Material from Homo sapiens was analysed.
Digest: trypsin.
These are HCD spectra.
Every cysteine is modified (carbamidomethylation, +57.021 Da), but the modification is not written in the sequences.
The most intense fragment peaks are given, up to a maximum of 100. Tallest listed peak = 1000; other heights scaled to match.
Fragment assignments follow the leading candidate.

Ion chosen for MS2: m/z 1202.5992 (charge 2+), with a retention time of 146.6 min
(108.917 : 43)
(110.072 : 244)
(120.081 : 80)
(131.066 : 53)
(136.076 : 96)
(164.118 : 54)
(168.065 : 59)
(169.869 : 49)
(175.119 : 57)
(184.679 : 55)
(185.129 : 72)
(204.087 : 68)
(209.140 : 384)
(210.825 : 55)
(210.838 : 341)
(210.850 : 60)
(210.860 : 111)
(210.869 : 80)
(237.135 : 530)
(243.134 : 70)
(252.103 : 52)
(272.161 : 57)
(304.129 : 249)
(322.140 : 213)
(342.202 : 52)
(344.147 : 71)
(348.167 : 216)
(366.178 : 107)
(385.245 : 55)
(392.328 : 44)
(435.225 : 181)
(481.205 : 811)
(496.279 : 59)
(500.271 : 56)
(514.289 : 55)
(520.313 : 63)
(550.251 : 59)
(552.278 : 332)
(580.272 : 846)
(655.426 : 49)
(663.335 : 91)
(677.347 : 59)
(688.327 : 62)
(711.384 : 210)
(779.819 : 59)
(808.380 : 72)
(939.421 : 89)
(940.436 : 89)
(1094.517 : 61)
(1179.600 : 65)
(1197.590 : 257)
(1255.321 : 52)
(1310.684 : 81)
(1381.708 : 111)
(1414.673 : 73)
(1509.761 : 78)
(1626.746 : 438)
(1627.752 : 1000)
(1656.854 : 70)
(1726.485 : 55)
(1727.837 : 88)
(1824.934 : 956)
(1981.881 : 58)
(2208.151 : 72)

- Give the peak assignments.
  y1 (175.119), y5 (711.384), y10 (1197.590), y11 (1310.684), y12 (1381.708), y13 (1509.761), y14 (1656.854), y16 (1824.934), b2 (237.135), b3 (366.178), b4 (481.205), b5 (580.272), b10 (1094.517), b3-H2O (348.167), a2 (209.140), a5 (552.278), internal AL (185.129), internal LQ(deam) (243.134), internal VED (344.147), Imm-H (110.072), Imm-F (120.081)

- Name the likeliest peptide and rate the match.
  HVEDVPAFQALGSLNDLQ(deam)FFR (prob. 98%)

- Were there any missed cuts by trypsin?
  Missed sites: 0.

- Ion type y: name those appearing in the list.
  y1, y5, y10, y11, y12, y13, y14 and y16.